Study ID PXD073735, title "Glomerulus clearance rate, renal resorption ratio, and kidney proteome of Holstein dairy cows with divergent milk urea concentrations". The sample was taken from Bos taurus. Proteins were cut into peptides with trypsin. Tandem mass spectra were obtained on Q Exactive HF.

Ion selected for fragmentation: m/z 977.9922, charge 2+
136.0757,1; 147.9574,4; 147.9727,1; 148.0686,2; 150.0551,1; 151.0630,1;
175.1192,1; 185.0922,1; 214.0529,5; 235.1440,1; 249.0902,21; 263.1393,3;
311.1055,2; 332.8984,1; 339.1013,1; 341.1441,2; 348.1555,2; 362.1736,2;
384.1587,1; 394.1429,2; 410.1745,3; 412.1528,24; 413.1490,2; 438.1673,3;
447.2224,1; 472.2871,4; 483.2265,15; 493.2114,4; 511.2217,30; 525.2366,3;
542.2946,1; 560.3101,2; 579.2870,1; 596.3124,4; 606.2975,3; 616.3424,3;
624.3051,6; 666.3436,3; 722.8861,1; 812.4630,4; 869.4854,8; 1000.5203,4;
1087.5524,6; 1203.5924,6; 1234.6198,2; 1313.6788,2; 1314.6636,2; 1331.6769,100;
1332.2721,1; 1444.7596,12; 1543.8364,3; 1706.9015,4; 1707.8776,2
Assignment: TM[Oxidation]YVIPFSMGPVGSPLSR
Match confidence: very strong
Stretches of unproven order: T1-M2, P11-V12, G13-S14, P15-S17
Peak labels: [(136.0757, "immonium Y"), (175.1192, "y1"), (185.0922, "b2-CH4SO"), (235.1440, "int. YV-CO"), (249.0902, "b2"), (263.1393, "int. YV"), (311.1055, "int. M[Oxidation]Y"), (348.1555, "b3-CH4SO"), (384.1587, "a3"), (394.1429, "b3-H2O"), (410.1745, "int. M[Oxidation]YV"), (412.1528, "b3"), (447.2224, "b4-CH4SO"), (472.2871, "y4"), (483.2265, "a4"), (493.2114, "b4-H2O"), (511.2217, "b4"), (542.2946, "y5-NH3"), (560.3101, "b5-CH4SO"), (596.3124, "a5"), (606.2975, "b5-H2O"), (616.3424, "y6"), (624.3051, "b5"), (666.3436, "y13(2+)"), (722.8861, "y14(2+)"), (812.4630, "y8"), (869.4854, "y9"), (1000.5203, "y10"), (1087.5524, "y11"), (1234.6198, "y12"), (1313.6788, "y13-H2O"), (1314.6636, "y13-NH3"), (1331.6769, "y13"), (1444.7596, "y14"), (1543.8364, "y15"), (1706.9015, "y16")]